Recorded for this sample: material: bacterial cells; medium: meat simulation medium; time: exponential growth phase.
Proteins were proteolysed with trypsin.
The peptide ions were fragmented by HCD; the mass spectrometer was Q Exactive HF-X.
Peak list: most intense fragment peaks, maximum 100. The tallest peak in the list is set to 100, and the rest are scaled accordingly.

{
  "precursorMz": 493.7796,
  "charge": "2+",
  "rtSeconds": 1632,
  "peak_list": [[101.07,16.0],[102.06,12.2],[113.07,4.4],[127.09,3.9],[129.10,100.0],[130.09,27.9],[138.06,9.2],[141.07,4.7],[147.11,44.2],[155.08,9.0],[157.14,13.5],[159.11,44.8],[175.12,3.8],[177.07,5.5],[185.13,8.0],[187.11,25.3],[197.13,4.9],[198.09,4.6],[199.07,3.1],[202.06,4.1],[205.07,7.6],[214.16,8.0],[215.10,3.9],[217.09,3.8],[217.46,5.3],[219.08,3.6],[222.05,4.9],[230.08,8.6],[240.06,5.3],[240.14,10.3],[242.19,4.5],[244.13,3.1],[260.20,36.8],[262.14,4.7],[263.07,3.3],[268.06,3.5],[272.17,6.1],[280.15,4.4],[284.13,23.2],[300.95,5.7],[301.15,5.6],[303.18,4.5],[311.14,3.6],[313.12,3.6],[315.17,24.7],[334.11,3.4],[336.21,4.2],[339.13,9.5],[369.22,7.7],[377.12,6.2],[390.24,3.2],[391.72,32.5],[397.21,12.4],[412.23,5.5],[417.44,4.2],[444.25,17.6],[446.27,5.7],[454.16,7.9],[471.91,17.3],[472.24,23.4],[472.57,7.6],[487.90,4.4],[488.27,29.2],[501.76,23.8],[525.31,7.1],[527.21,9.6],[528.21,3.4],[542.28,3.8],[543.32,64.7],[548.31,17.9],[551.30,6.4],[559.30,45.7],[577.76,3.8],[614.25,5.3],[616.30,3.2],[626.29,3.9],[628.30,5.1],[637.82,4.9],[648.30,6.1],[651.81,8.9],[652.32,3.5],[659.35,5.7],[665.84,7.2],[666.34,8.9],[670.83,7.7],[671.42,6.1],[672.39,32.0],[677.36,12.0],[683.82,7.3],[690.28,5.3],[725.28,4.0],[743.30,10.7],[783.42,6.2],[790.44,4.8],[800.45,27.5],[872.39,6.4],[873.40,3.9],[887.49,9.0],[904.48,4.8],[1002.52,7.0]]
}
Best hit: SVQIAGQQR
How sure: confident
Elemental formula: C40H71N15O14
Error: +14.3 ppm
Explained intensity: 23%
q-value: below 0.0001
Precursor neutral mass: 985.545 Da
Order taken from the database: S1-V2, G6-Q7
Fragment ions: 101.07 -> imm. Q, 159.11 -> a2, 175.12 -> y1, 187.11 -> b2, 280.15 -> y5²⁺, 303.18 -> y2, 315.17 -> b3, 488.27 -> y4, 559.30 -> y5, 672.39 -> y6, 783.42 -> y7-NH3, 800.45 -> y7
Probable co-eluting peptide: IAM(ox)DENLEGTKDK/3 at m/z 493.91, with 147.11 -> y1, 185.13 -> b2, 262.14 -> y2, 390.24 -> y3, 548.31 -> y5, 677.36 -> y6, 690.28 -> b6, 790.44 -> y7, 904.48 -> y8